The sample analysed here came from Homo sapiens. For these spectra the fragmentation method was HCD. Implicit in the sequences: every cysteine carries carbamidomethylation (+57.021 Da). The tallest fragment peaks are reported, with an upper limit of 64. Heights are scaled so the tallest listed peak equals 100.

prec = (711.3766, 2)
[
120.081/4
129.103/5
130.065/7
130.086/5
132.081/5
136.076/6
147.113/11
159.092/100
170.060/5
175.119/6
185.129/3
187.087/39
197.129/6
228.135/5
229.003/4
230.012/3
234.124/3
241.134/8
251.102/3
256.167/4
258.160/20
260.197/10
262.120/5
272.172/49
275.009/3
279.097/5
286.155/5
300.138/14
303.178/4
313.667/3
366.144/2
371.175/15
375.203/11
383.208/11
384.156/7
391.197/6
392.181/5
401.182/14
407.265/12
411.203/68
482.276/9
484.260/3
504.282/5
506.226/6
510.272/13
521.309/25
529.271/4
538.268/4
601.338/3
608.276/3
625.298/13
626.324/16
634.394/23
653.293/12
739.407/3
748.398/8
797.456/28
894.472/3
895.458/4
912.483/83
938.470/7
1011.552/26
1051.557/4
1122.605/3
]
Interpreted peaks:
imm W 159.092
y7 912.483
b3 411.203
y6 797.456
y8 1011.552
y4 521.309
y5 634.394
int(WV-CO) 258.160
int(WVD) 401.182
b4 510.272
b5 625.298
y3 407.265
a3 383.208
int(INF) 375.203
y1 147.113
y2 260.197
a4 482.276
int(DYIN) 506.226
a2 197.129
imm Y 136.076
int(YIN) 391.197
int(NF) 262.120
y1-NH3 130.086
int(IN) 228.135
int(WV) 286.155
int(DY) 279.097
y4-NH3 504.282
y1-H2O 129.103
int(DYI) 392.181
y7-NH3 895.458
int(YINF) 538.268
imm F 120.081
y7-H2O 894.472
int(DY-CO) 251.102
int(NF-CO) 234.124
b5-NH3 608.276
Shortlist: {"[-17.0265]-QIWVDYINFLK": "almost certain, 99%"}
Calculated mass: 1420.7391 Da
Explained intensity: 70%
From protein: Cleavage stimulation factor subunit 3 (CSTF3, Q12996)
Neutral mass: 1420.739 Da